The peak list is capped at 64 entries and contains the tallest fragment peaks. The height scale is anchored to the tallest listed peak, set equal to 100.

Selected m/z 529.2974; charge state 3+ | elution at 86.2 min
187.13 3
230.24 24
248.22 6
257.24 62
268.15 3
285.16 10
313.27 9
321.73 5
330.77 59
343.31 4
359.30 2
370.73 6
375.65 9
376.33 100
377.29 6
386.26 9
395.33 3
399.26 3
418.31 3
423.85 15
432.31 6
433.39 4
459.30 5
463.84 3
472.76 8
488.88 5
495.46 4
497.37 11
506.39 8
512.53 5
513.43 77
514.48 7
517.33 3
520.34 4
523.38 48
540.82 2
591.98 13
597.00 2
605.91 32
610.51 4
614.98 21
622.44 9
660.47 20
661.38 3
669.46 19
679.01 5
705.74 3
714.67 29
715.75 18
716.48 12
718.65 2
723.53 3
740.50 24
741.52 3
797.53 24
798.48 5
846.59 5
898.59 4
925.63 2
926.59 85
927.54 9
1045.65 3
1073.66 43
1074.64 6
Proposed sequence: [+229.1629]-LYYAGEFHK[+229.1629] [confident, 99%]
PTMs: a TMT 6/10/11-plex tag on the N-terminus and a TMT 6/10/11-plex tag on K9; Chemical formula: C71[13C]8H114N14[15N]2O18; Theoretical neutral mass: 1584.8706 Da; Matched intensity: 74%; Bond coverage: 8 of 8; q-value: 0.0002; Protein's organism: Homo sapiens; Order taken from the database: none
Interpreted peaks: 257.24 y2++, 330.77 y3++, 343.31 b1, 359.30 y1-NH3, 376.33 y1, 377.29 y1 isotope, 386.26 y4-H2O++, 395.33 y4++, 399.26 b5++, 423.85 y5++, 459.30 y6++, 463.84 b6++, 495.46 y2-H2O, 506.39 b2, 513.43 y2, 514.48 y2 isotope, 523.38 precursor-H2O+++, 540.82 y7++, 605.91 b8++, 622.44 y8++, 660.47 y3, 661.38 y3 isotope, 669.46 b3, 740.50 b4, 741.52 b4 isotope, 797.53 b5, 798.48 b5 isotope, 846.59 y5, 926.59 b6, 927.54 b6 isotope, 1073.66 b7, 1074.64 b7 isotope

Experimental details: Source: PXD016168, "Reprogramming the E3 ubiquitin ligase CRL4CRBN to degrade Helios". Sample origin: Homo sapiens. Sample conditions: run type: fraction series; strain: Jurkat; material: cells; health: T-cell acute lymphoblastic leukemia cell line; time: 4 hours; tmt channels: vehicle (DMSO) x3, ALV1 1 µM, ALV2 1 µM; fraction: 18. The proteins were cleaved with trypsin. For these measurements the instrument was Orbitrap Fusion Lumos and fragmentation was done by CID. Low-resolution MS/MS; allow 0.5 m/z on fragment masses.